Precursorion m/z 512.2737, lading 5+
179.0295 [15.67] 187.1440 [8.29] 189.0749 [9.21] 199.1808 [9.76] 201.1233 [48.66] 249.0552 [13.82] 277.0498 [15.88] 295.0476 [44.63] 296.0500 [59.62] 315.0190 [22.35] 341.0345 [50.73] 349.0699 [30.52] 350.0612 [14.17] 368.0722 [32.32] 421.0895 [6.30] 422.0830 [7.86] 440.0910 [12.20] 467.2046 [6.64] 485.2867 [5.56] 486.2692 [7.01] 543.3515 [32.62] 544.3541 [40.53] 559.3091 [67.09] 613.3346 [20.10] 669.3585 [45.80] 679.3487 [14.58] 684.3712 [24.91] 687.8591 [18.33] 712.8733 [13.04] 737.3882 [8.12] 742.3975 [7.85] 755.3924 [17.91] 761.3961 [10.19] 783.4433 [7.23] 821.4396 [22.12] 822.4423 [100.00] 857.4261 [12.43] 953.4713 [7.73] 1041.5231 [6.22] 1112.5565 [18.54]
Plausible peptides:
1. KSLAENPSGSLVQEPFQLATERR (prob. 60%)
Precursor neutral mass: 2556.332 Da
Matched peaks: y9^2 559.3091, y11^2 687.8591, y12^2 737.3882, y11-17^2 679.3487, b10-18 953.4713

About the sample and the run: The sample comes from Mus musculus. Sample conditions: material: nuclear extract; extract: GFP-trap immunoprecipitate. The enzyme used for digestion was trypsin. MS/MS on Q Exactive HF-X, fragmentation by HCD.